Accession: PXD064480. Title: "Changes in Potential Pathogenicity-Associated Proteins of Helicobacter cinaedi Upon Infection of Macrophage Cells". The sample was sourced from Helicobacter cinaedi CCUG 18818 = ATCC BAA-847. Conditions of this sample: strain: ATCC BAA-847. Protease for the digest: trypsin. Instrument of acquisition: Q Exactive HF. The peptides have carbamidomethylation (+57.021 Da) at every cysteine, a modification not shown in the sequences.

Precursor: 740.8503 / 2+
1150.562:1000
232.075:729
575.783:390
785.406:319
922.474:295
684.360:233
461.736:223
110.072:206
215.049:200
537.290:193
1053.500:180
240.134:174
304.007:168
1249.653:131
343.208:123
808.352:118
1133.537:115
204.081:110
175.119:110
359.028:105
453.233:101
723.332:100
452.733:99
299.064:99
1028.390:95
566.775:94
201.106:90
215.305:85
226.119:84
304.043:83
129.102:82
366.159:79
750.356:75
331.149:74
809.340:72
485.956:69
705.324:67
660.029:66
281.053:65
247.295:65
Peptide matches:
1. ACVPMHTFGHPAR, 99%
Chemical formula: C64H97N21O16S2
Theoretical neutral mass: 1479.6864 Da
Mass error: -0.2 ppm
Explained intensity: 70%
Bonds covered: 10 of 12
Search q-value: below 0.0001
Residues the ladder does not order: G9-H10, P11-A12
Interpreted peaks: 110.072 [imm(H)] | 175.119 [y1] | 204.081 [a2] | 232.075 [b2] | 331.149 [b3] | 343.208 [y3] | 366.159 [int(PMH)] | 452.733 [y8-18^2] | 453.233 [y8-18^2 M+1] | 461.736 [y8^2] | 537.290 [y5] | 566.775 [y10-18^2] | 575.783 [y10^2] | 684.360 [y6] | 705.324 [y12^2] | 785.406 [y7] | 922.474 [y8] | 1053.500 [y9] | 1133.537 [y10-17] | 1150.562 [y10]